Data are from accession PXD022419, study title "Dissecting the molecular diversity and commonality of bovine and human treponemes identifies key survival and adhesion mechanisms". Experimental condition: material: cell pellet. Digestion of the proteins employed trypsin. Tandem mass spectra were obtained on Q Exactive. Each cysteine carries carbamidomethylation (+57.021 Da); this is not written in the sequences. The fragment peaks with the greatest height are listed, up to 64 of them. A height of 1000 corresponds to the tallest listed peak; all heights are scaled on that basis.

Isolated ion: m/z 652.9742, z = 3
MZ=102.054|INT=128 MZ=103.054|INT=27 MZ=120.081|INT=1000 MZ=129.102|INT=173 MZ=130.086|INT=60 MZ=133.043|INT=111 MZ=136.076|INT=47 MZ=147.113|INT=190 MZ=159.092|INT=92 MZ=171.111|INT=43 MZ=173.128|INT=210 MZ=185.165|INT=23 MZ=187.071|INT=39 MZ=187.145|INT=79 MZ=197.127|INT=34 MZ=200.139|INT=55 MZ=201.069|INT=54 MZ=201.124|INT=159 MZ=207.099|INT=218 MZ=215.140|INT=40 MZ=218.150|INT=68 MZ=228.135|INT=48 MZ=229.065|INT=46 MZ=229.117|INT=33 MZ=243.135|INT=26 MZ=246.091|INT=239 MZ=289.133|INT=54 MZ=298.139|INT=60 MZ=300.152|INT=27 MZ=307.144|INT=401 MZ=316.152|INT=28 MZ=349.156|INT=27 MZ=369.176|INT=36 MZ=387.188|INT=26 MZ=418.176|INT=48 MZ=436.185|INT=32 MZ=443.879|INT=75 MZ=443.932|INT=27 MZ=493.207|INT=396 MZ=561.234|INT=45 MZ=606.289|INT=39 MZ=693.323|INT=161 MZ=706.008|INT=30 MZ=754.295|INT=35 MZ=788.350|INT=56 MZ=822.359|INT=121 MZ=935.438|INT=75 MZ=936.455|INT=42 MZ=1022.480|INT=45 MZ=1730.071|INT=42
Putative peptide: MNIDSLNFSIESLGECK
Reliability: very strong
Mods: only the fixed ones; Protein: ATP-dependent 6-phosphofructokinase (pfkA, A0A0B7GZR3); Position in protein: 1-17; Residues the ladder does not order: M1-N2, I3-S5, L6-N7, S9-I10
Identified fragments: 147.113: y(1), 307.144: y(2), 436.185: y(3), 493.207: y(4), 606.289: y(5), 693.323: y(6), 822.359: y(7), 246.091: b(2), 561.234: b(5), 788.350: b(7), 935.438: b(8), 129.102: y(1)-H2O, 130.086: y(1)-NH3, 289.133: y(2)-H2O, 418.176: y(3)-H2O, 229.065: b(2)-NH3, 171.111: internal-LG, 173.128: internal-SL-CO, 187.071: internal-GE, 200.139: internal-NI-CO, 201.124: internal-SL, 215.140: internal-IE-CO, 228.135: internal-NI, 229.117: internal-ID, 243.135: internal-IE, 298.139: internal-IDS-H2O, 316.152: internal-IDS, 387.188: internal-ESLG, 102.054: immonium E, 120.081: immonium F, 133.043: immonium C(cam)